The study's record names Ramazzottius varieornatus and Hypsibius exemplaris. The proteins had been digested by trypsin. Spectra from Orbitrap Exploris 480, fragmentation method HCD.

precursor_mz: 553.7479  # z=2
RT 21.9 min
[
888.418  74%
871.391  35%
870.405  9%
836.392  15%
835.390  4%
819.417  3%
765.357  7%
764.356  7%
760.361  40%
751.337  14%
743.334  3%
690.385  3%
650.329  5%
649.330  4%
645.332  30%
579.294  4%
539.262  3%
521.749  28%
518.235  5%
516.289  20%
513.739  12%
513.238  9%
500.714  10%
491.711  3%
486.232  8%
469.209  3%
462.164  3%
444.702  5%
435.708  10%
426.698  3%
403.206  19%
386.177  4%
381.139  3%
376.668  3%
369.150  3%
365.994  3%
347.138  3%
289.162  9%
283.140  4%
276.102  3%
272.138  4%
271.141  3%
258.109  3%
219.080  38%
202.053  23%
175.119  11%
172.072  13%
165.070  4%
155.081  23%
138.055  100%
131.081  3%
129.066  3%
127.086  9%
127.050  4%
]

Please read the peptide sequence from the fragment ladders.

The precursor sits at m/z 553.7479 with charge 2+, so the neutral mass is 1105.481 Da.

y ladder from the C-terminus, baseline water + proton = 19.018:
y1 175.119: +156.101 = R
y2 289.162: +114.043 = N
y3 403.206: +114.044 = N
y4 516.289: +113.083 = L/I
y5 645.332: +129.043 = E
y6 760.361: +115.029 = D
y7 888.418: +128.057 = Q
Beyond the last y ion, up to the whole peptide (MH+): 218.07 = tentatively A + M(+15.99), or M + S, order unknown

b ions read from the N-terminal end; the starting point is a proton (1.007):
b2 219.080: +218.073 = tentatively A + M(+15.99), or M + S, order unknown
b3 347.138: +128.058 = Q
b4 462.164: +115.026 = D

Reading, N- to C-terminus: [218.073 Da]QDELNNR (unresolved stretches are given as masses). L = Leu or Ile.

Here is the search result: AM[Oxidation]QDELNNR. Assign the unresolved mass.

Gap 218.073 -> AM[Oxidation] (218.073)
Calculated mass 1105.482 Da; observed 1105.481 Da.

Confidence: secure, 99%
Assigned peaks: b2-64 at 155.081; y1 at 175.119; b2 at 219.080; y2-17 at 272.138; internal M[Oxidation]Q at 276.102; b3-64 at 283.140; y2 at 289.162; b3 at 347.138; y3-17 at 386.177; y3 at 403.206; y7-18^2+ at 435.708; b4 at 462.164; y8-64^2+ at 486.232; y4 at 516.289; y8^2+ at 518.235; p-64^2+ at 521.749; y5 at 645.332; y6-17 at 743.334; y6 at 760.361; y7-18 at 870.405; y7-17 at 871.391; y7 at 888.418